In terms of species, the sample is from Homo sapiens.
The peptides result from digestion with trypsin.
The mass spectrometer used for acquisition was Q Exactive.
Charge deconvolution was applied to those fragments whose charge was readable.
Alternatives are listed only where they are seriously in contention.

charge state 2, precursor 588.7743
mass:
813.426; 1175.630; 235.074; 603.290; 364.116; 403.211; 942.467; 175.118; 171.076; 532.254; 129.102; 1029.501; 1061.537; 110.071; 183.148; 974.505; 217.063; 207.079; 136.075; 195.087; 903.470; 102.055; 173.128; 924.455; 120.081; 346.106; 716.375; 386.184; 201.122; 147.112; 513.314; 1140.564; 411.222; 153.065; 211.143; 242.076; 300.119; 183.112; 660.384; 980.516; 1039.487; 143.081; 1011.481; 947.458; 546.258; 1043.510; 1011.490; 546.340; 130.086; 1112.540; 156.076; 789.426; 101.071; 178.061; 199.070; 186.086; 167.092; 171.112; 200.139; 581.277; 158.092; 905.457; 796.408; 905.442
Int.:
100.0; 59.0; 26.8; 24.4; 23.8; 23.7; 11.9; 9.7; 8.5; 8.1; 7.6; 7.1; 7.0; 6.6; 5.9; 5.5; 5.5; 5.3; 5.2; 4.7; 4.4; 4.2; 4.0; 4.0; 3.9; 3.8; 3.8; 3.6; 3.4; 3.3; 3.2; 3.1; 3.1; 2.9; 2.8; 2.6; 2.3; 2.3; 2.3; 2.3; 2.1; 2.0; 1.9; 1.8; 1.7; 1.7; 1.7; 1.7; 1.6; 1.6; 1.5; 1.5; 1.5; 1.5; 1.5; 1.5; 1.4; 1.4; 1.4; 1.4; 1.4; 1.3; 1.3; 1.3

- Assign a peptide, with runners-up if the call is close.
  M[Oxidation]SEPIAEPMR, probability 99%

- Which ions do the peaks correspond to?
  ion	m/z
imm E	102.06
y1-NH3	158.09
b2-CH4SO	171.08
y1	175.12
internal-PI-CO	183.15
a2	207.08
internal-PI	211.14
b2-H2O	217.06
b2	235.07
b3-CH4SO	300.12
b3-H2O	346.11
b3	364.12
y3-NH3	386.18
y3	403.21
internal-EPIA	411.22
y4	532.25
y5	603.29
y6	716.38
y7	813.43
y8-H2O	924.46
y8	942.47
y9-H2O	1011.49
y9	1029.50

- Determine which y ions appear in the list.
  y1, y3, y4, y5, y6, y7, y8 and y9.